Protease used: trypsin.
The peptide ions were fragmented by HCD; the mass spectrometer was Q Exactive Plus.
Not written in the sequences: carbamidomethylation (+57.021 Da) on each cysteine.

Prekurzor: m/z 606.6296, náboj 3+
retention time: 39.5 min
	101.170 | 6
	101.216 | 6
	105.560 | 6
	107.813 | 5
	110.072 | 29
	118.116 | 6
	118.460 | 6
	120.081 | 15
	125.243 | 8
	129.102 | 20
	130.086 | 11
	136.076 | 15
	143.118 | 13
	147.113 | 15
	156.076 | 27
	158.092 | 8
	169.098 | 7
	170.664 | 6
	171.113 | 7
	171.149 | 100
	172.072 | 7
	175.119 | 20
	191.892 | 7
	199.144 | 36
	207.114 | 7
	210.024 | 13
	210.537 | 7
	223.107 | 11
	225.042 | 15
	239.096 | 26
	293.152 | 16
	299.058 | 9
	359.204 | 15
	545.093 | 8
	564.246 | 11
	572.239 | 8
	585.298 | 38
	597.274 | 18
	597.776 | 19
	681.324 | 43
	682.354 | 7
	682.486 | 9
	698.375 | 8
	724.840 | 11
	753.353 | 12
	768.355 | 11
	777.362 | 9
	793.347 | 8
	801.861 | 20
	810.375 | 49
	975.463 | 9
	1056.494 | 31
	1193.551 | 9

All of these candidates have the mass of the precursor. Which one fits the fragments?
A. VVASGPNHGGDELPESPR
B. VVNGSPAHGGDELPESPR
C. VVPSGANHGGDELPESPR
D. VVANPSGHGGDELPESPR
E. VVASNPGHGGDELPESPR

B (VVNGSPAHGGDELPESPR).

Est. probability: 0.99
Fragment assignments:
110.072: imm. H
158.092: y1-NH3
169.098: internal PA
171.149: a2
172.072: internal NG
175.119: y1
199.144: b2
293.152: y5^2
359.204: y3
585.298: y5
597.274: y11^2
597.776: y11^2 13C
681.324: y13^2
698.375: y6
724.840: y14^2
753.353: y15^2
801.861: y16-NH3^2
810.375: y16^2
1056.494: y10
1193.551: y11